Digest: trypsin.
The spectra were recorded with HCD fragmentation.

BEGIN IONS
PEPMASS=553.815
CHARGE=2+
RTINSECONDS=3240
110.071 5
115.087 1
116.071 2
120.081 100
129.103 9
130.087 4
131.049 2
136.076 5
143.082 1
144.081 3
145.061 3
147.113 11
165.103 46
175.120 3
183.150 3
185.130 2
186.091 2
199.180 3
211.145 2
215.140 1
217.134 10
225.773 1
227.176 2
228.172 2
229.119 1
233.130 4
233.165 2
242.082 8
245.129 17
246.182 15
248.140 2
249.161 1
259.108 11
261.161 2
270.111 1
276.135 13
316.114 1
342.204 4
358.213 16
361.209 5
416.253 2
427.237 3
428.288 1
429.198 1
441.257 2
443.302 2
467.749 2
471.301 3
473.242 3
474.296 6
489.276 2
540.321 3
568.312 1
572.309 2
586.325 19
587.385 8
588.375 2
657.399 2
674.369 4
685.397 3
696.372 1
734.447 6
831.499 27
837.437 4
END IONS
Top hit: FQPFLLDVK
Est. probability: 99%
Modifications: none | Molecular formula: C55H83N11O13 | Cleavages seen: 6 of 8
Fragment assignments:
m/z 120.08: Imm-F
m/z 129.10: y1-H2O
m/z 130.09: y1-NH3
m/z 147.11: y1
m/z 199.18: int. LL-CO
m/z 217.13: int. PF-CO
m/z 227.18: int. LL
m/z 228.17: y2-H2O
m/z 229.12: int. LD
m/z 233.17: int. FL-CO
m/z 245.13: int. PF
m/z 246.18: y2
m/z 248.14: a2
m/z 259.11: b2-NH3
m/z 261.16: int. FL
m/z 276.14: b2
m/z 342.20: int. LLD
m/z 358.21: int. PFL
m/z 361.21: y3
m/z 416.25: y7(2+)
m/z 471.30: int. PFLL
m/z 474.30: y4
m/z 489.28: int. FLLD
m/z 586.33: int. PFLLD
m/z 685.40: int. PFLLDV
m/z 734.45: y6
m/z 831.50: y7